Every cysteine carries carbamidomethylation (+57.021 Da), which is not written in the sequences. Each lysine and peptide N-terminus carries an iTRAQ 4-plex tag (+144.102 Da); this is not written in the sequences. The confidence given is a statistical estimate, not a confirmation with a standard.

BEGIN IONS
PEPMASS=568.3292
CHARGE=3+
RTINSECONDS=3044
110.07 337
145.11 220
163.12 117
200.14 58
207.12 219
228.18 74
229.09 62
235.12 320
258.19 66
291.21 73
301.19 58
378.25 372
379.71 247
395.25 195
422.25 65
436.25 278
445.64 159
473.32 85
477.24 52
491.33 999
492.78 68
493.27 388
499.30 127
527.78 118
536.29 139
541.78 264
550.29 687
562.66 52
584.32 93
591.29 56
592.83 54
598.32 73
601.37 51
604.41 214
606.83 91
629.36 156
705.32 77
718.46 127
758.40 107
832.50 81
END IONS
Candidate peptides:
1. LHPHELNNLLSK: 99%
Calculated mass: 1701.9770 Da; Mass error: -6.6 ppm; Explained intensity: 84%; Cleavages seen: 10 of 11; Protein match: TATA-binding protein-associated factor 172 (BTAF1, O14981); Location: 35-46; Species: Homo sapiens; Observed mass: 1701.966 Da; Order not shown by the fragments: P3-H4
Ion assignments:
| m/z | ion |
|---|---|
| 110.07 | Imm-H |
| 145.11 | tag ion |
| 207.12 | internal HP-CO |
| 229.09 | internal NN |
| 235.12 | internal HP |
| 258.19 | b1 |
| 291.21 | y1 |
| 378.25 | y2 |
| 379.71 | b5 2+ |
| 395.25 | b2 |
| 436.25 | b6 2+ |
| 473.32 | y3-H2O |
| 477.24 | internal PHEL |
| 491.33 | y3 |
| 493.27 | b7 2+ |
| 541.78 | b8-NH3 2+ |
| 550.29 | b8 2+ |
| 562.66 | prec-NH3 3+ |
| 591.29 | internal PHELN |
| 598.32 | b9-NH3 2+ |
| 601.37 | a4 |
| 604.41 | y4 |
| 606.83 | b9 2+ |
| 629.36 | b4 |
| 705.32 | internal PHELNN |
| 718.46 | y5 |
| 758.40 | b5 |
| 832.50 | y6 |

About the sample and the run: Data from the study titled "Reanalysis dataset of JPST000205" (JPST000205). The sample under study is from Homo sapiens. Recorded for this sample: strain: HCT116; material: cells; health: colorectal cancer; itraq mix: metastatic clone (116, 117) vs non-metastatic parent clone (114, 115). The digesting enzyme was trypsin. Data acquired on LTQ Orbitrap Velos.